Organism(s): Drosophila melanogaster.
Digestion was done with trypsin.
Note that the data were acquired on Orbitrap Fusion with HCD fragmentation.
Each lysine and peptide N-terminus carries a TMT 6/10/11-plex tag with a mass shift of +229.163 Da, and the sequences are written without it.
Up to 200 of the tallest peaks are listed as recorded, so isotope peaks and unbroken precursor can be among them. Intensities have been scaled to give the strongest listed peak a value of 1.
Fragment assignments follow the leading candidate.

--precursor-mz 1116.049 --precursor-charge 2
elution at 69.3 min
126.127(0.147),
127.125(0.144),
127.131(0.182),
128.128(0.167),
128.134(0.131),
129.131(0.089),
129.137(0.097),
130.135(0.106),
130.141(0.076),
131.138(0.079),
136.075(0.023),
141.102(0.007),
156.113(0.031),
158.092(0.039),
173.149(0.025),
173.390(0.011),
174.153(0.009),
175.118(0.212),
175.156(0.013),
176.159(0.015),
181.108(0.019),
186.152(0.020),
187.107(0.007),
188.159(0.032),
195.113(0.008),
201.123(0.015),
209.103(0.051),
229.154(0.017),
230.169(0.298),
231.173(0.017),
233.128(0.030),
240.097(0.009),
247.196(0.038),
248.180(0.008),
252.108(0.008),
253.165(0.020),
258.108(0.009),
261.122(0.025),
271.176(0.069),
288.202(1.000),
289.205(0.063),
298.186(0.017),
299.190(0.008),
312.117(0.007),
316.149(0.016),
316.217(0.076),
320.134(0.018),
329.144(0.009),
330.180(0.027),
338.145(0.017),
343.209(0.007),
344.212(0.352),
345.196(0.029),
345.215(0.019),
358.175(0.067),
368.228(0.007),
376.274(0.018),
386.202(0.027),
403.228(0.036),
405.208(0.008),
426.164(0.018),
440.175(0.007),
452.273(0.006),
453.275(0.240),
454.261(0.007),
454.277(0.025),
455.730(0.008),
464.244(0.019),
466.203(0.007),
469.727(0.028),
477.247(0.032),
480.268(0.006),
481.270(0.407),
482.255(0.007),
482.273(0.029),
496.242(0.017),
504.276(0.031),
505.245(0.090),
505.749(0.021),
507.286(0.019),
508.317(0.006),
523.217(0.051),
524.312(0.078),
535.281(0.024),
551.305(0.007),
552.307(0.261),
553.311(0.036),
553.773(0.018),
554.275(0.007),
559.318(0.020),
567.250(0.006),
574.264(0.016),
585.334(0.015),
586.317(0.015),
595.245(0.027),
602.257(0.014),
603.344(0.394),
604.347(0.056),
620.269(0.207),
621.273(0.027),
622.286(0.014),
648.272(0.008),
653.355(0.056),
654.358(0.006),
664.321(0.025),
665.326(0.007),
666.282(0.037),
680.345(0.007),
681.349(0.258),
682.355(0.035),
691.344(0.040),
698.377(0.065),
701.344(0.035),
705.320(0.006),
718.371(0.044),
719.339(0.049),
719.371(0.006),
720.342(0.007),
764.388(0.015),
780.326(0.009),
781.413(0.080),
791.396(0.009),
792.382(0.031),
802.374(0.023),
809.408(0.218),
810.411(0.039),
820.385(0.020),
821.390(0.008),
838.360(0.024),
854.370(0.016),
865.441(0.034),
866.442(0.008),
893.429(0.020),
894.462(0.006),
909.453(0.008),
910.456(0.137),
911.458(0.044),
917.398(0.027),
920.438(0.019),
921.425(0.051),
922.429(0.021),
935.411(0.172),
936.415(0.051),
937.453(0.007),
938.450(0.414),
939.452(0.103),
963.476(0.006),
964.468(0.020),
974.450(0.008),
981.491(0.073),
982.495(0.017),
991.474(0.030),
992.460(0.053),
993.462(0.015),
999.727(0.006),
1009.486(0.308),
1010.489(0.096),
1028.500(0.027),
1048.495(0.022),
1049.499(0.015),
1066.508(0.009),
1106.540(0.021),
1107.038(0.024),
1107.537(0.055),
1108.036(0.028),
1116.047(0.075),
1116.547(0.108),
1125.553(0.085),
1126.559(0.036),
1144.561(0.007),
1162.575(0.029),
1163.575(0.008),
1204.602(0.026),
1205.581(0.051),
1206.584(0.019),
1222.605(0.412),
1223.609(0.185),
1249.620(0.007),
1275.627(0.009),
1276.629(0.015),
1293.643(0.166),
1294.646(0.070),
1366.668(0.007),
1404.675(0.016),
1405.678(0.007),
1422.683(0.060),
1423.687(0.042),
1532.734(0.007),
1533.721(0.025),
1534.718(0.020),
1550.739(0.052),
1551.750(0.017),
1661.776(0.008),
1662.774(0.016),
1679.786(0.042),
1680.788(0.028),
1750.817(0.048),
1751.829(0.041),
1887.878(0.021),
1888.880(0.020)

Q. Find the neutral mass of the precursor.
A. The value is 2230.083 Da, the product of (m/z − 1.00728) and 2.

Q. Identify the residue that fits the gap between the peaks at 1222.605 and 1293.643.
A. The peaks are 71.038 apart, matching alanine (A) with residue mass 71.037.

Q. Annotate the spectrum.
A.
- 288.202: y2
- 938.450: b6
- 1222.605: y10
- 481.270: b2
- 603.344: y5
- 344.212: b1
- 1009.486: b7
- 230.169: tag ion
- 552.307: b3
- 681.349: b4
- 453.275: a2
- 809.408: b5
- 175.118: y1
- 620.269: int(PPYFD)
- 1223.609: y10 13C
- 127.131: reporter ion
- 128.128: reporter ion
- 1293.643: y11
- 126.127: reporter ion
- 127.125: reporter ion
- 910.456: a6
- 128.134: reporter ion
- 1116.547: precursor^2+ 13C
- 130.135: reporter ion
- 939.452: b6 13C
- 129.137: reporter ion
- 1010.489: b7 13C
- 505.245: int(PPYF)
- 129.131: reporter ion
- 1125.553: y9
- 781.413: a5
- 131.138: reporter ion
- 524.312: a3
- 316.217: a1
- 130.141: reporter ion
- 1116.047: precursor^2+
- 981.491: a7
- 1294.646: y11 13C
- 271.176: y2-NH3
- 358.175: int(PPY)
- 289.205: y2 13C
- 1422.683: y12
- 604.347: y5 13C
- 653.355: a4
- 1107.537: precursor-NH3^2+
- 992.460: b7-NH3
- 1550.739: y13
- 523.217: int(PYFD)
- 1205.581: y10-NH3
- 921.425: b6-NH3
- 209.103: int(HA)
- 719.339: int(PPYFDV)
- 1750.817: y15
- 718.371: y6
- 911.458: a6 13C
- 1423.687: y12 13C
- 1679.786: y14
- 1751.829: y15 13C
- 158.092: y1-NH3
- 810.411: b5 13C
- 553.311: b3 13C
- 403.228: y3
- 1126.559: y9 13C
- 701.344: y6-NH3
- 682.355: b4 13C
- 865.441: y7
- 792.382: b5-NH3
- 504.276: y4
- 991.474: b7-H2O
- 233.128: int(PY-CO)
- 482.273: b2 13C
- 1680.788: y14 13C
- 1108.036: precursor-NH3^2+ 13C
- 386.202: y3-NH3
- 1028.500: y8
- 621.273: int(PPYFD) 13C
- 1204.602: y10-H2O
- 454.277: a2 13C
- 664.321: b4-NH3
- 261.122: int(PY)
- 1533.721: y13-NH3
- 535.281: b3-NH3
- 136.075: immonium Y
- 1887.878: y16
- 1106.540: b8
- 922.429: b6-NH3 13C
- 1534.718: y13-NH3 13C
- 1888.880: y16 13C
- 181.108: int(HA-CO)
- 1206.584: y10-NH3 13C
- 920.438: b6-H2O
- 345.215: b1 13C
- 464.244: b2-NH3
- 320.134: int(HAE-H2O)
- 426.164: int(YFD)
- 553.773: b8^2+
- 231.173: tag ion 13C
- 982.495: a7 13C
- 1551.750: y13 13C
- 338.145: int(HAE)
- 316.149: int(DVT)
- 1404.675: y12-H2O
- 586.317: y5-NH3
- 201.123: int(VT)
- 993.462: b7-NH3 13C
- 585.334: y5-H2O
- 622.286: int(PYFDV)
- 258.108: int(EQ)
- 791.396: b5-H2O
- 329.144: int(AEQ)
- 240.097: int(EQ-H2O)
- 1275.627: y11-H2O
- 195.113: int(PP)
- 1661.776: y14-H2O
- 866.442: y7 13C
- 466.203: int(HAEQ)
- 720.342: int(PPYFDV) 13C
- 1405.678: y12-H2O 13C
- 665.326: b4-NH3 13C
- 1532.734: y13-H2O
- 554.275: b8^2+ 13C
- 719.371: y6 13C
- 654.358: a4 13C

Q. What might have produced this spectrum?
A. NHAEQEAPPYFDVTDLR
Probability correct: 99%

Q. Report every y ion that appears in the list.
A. y1, y2, y3, y4, y5, y6, y7, y8, y9, y10, y11, y12, y13, y14, y15 and y16.

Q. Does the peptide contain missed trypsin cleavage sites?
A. Missed sites: 0.

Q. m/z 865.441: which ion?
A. m/z 865.441: y7, the last 7 residues (FDVTDLR), charge 1+.

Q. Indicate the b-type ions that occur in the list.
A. b1, b2, b3, b4, b5, b6, b7 and b8.